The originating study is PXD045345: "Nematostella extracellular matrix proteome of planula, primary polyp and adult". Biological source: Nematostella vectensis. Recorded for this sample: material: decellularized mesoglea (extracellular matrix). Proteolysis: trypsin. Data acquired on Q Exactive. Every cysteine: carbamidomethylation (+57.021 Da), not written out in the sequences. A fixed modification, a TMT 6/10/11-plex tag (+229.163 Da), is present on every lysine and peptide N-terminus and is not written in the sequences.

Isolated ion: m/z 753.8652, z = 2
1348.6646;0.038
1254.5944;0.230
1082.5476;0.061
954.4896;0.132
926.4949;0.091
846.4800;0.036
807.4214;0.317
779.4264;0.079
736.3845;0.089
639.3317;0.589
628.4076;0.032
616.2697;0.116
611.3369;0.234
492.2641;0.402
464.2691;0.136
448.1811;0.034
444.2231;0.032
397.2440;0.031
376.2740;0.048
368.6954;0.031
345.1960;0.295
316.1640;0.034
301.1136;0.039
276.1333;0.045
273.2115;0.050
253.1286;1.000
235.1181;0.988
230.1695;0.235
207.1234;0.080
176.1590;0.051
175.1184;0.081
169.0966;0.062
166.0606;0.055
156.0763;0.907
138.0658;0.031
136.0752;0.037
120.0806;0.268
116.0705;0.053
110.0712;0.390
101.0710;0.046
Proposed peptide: DFFPAFQGDPH, 99%
Modifications: only the fixed ones | Theoretical neutral mass: 1505.7142 Da | Precursor mass error: +1.1 ppm | Matched intensity: 92% | Bond coverage: 9 of 10 | Source protein: Uncharacterized protein (NEMVEDRAFT_v1g234118, A7RKI8) | Taxon: Nematostella vectensis | Precursor neutral mass: 1505.716 Da | Specificity: one end was not made by the enzyme | Residues whose order the peaks leave open: G8-D9
Ions assigned: y1 at 156.0763, y2 at 253.1286, b1 at 345.1960, b2 at 492.2641, b3 at 639.3317, b4 at 736.3845, b5 at 807.4214, b6 at 954.4896, b7 at 1082.5476, b9 at 1254.5944, y1-H2O at 138.0658, y2-H2O at 235.1181, a2 at 464.2691, a3 at 611.3369, a5 at 779.4264, a6 at 926.4949, int. PA at 169.0966, int. FQ at 276.1333, int. QGD at 301.1136, int. FPA at 316.1640, int. PAFQ at 444.2231, int. FQGD at 448.1811, int. PAFQGD at 616.2697, imm(Q) at 101.0710, imm(H) at 110.0712, imm(F) at 120.0806, cleaved tag at 230.1695